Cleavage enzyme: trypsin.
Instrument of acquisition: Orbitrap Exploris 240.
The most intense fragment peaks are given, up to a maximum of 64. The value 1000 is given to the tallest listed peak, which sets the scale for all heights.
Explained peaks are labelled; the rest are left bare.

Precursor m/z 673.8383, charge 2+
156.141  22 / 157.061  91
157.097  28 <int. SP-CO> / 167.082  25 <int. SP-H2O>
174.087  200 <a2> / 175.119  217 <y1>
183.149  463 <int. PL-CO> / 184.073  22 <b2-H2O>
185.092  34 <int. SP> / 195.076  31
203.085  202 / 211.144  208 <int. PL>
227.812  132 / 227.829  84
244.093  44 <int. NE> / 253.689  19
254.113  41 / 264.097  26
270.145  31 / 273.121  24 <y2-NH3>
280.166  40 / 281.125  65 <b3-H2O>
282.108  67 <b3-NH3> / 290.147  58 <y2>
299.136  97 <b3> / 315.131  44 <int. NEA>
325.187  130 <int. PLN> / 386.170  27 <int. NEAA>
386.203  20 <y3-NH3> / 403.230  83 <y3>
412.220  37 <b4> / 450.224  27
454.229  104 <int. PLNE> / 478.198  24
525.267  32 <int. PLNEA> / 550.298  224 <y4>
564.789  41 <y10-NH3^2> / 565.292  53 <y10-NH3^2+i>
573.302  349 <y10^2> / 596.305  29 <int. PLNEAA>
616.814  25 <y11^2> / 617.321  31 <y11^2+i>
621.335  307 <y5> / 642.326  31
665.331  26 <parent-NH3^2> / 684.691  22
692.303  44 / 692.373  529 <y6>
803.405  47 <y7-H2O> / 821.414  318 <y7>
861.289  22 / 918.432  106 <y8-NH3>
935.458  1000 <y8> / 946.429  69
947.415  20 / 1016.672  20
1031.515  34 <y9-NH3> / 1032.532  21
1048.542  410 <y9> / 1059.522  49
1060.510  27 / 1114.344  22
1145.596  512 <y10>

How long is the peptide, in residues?
12 residues in total.

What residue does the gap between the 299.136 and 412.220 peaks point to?
For a gap of 113.084, the match is leucine or isoleucine (L/I), with residue mass 113.084.

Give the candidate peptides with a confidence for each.
NSPLNEAAFLDR
Posterior probability: 99%
Next best: none

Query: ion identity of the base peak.
The ion observed at m/z 935.458 is y8. It represents the last 8 residues (NEAAFLDR), charge 1+.

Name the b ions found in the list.
b3 and b4.